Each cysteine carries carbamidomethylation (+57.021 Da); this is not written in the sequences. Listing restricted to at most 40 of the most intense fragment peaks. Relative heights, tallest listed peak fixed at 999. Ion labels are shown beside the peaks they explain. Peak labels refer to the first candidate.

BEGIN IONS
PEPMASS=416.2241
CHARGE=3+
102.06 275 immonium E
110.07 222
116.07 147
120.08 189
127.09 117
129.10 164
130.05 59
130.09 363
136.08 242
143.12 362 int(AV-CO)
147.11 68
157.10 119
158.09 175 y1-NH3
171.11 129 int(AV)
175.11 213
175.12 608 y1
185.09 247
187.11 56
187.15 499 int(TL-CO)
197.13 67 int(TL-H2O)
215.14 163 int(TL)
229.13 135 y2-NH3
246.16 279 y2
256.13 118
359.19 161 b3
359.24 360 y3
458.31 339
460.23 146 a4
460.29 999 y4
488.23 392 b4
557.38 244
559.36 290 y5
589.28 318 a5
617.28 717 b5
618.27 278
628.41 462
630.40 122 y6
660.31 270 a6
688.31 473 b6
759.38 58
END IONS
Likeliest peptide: RAMEEAVTLAR, probability 99%
Mods: none
Molecular formula: C51H91N17O17S
Mass error: +0.4 ppm
Backbone bonds with an ion: 8 of 10
Protein's organism: Neurospora crassa
Residues the ladder does not order: R1-M3

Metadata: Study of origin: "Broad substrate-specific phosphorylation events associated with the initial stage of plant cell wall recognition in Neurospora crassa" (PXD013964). The sample originates from Neurospora crassa. Sample details: strain: FGSC 2489; genotype: wild type; medium: Vogel's salts, pre-grown on 2% sucrose; treatment: D-xylose; dose: 2 mM; time: 2 minute. The proteins underwent trypsin digestion. Acquisition was done on Q Exactive.